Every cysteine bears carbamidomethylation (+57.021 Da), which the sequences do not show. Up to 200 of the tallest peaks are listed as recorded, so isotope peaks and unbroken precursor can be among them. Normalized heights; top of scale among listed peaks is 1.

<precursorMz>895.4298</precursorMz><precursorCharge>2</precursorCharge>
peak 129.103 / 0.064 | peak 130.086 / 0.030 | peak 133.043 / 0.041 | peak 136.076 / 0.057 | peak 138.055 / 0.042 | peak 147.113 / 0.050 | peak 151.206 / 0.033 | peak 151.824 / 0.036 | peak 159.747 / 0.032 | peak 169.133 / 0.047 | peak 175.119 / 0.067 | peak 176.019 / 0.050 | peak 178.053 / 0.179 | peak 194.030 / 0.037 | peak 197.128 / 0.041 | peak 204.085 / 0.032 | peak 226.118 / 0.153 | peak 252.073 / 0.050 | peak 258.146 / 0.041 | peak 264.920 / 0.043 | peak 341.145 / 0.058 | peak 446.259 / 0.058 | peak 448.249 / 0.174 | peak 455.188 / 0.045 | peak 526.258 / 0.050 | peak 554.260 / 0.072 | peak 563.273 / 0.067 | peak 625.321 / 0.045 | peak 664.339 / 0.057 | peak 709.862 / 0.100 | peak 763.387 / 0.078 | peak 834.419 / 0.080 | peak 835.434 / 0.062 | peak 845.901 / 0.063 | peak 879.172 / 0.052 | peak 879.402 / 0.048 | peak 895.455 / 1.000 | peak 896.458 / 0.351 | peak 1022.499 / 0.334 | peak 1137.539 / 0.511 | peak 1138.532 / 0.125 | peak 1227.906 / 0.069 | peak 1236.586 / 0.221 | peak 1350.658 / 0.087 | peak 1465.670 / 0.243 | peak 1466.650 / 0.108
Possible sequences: {"VPQDNVDSTASIDSVSR": "secure"}
Modifications: none; Formula: C72H120N22O31; Calculated monoisotopic mass: 1788.8490 Da; Precursor mass error: -2.2 ppm; Backbone bonds with an ion: 12 of 16; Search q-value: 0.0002; Neutral mass: 1788.845 Da; Order taken from the database: S8-T9, S11-I12, S14-S16
Ion assignments: 1137.539 is y11, 1022.499 is y10, 1465.670 is y14, 1236.586 is y12, 448.249 is y4, 226.118 is int. PQ, 1350.658 is y13, 834.419 is y8, 763.387 is y7, 554.260 is b5, 175.119 is y1, 563.273 is y5, 845.901 is y16 2+, 341.145 is int. PQD, 526.258 is a5, 169.133 is a2, 455.188 is int. PQDN, 197.128 is b2

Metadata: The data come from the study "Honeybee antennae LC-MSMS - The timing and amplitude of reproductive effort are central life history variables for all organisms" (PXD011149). The sample was taken from Apis mellifera. For digestion, trypsin was used. For these measurements the instrument was Q Exactive.